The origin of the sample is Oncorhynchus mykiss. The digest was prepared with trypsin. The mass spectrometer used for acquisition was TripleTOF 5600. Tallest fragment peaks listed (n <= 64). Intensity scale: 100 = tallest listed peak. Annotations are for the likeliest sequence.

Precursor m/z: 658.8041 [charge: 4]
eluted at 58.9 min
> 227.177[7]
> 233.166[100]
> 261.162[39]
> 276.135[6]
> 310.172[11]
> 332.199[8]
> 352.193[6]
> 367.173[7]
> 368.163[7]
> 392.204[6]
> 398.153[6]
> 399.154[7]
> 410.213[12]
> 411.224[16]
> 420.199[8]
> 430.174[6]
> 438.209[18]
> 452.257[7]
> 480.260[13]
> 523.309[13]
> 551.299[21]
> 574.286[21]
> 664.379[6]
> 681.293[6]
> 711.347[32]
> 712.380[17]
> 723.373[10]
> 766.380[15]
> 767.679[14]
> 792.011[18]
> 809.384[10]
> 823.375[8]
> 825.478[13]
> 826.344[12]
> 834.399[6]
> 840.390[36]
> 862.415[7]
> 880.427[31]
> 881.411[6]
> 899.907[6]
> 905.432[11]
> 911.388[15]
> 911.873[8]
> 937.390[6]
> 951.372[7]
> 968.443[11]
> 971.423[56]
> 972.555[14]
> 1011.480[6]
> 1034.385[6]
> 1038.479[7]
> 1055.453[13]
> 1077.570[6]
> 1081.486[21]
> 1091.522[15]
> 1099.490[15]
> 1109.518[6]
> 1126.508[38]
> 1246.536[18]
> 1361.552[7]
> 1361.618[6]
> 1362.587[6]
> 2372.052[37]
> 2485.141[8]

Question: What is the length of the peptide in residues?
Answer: Residues: 23.

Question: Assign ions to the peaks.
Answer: y2 at 310.172 | y3 at 411.224 | y4 at 574.286 | y5 at 711.347 | y6 at 840.390 | y7 at 971.423 | y8 at 1099.490 | y8+++ at 367.173 | y9 at 1246.536 | y10++ at 681.293 | y15++ at 911.388 | y20+++ at 767.679 | y21 at 2372.052 | y22 at 2485.141 | b2 at 261.162 | b3 at 332.199 | y6-NH3 at 823.375 | y8-H2O at 1081.486 | a2 at 233.166 | int. FQ at 276.135 | int. EHY at 430.174

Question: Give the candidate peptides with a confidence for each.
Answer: FLAAGTHLGGTNMDFQMEHYTYK - confident

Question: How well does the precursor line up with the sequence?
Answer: The m/z calculates to 658.8044, so the error is -0.5 ppm.

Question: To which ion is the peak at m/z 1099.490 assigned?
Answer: Ion: y8. m/z: 1099.490. Corresponds to the last 8 residues (QMEHYTYK), charge 1+.

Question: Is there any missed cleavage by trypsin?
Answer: No site was missed.

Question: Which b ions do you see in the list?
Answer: b2 and b3.